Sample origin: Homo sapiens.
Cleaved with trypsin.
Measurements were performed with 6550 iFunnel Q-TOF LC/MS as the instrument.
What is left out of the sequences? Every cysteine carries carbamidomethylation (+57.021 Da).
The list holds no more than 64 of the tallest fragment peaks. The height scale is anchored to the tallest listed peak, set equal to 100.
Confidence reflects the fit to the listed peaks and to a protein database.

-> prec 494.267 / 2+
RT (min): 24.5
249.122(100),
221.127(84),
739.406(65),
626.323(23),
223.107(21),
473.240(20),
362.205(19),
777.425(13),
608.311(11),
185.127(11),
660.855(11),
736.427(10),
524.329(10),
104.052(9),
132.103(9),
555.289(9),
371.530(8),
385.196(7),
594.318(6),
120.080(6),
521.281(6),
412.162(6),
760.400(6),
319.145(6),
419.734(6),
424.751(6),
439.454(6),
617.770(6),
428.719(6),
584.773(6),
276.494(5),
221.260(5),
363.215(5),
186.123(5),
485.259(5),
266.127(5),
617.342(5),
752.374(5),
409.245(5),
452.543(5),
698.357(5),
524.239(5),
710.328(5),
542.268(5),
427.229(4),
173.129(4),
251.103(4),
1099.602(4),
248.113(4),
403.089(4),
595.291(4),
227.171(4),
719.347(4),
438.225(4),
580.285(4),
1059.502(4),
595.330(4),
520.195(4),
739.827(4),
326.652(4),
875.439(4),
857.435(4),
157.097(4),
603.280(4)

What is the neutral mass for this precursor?
Taking the proton mass 1.00728 off the m/z and then multiplying by 2 gives 986.519 Da.

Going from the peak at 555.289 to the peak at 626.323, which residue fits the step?
The two peaks differ by 71.034; this matches alanine (A), residue mass 71.037.

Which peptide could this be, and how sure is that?
1) TFLAQHASL [0.99]

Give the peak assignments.
120.080	immonium F
132.103	y1
185.127	internal LA
221.127	a2
249.122	b2
362.205	b3
385.196	b7++
427.229	y4
428.719	b8++
485.259	precursor-H2O++
555.289	y5
608.311	y6-H2O
626.323	y6
698.357	b6
739.406	y7
752.374	b7-NH3

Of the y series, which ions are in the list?
y1, y4, y5, y6 and y7.

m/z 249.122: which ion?
The ion b2 gives the peak at m/z 249.122; it corresponds to the first 2 residues (TF), charge 1+.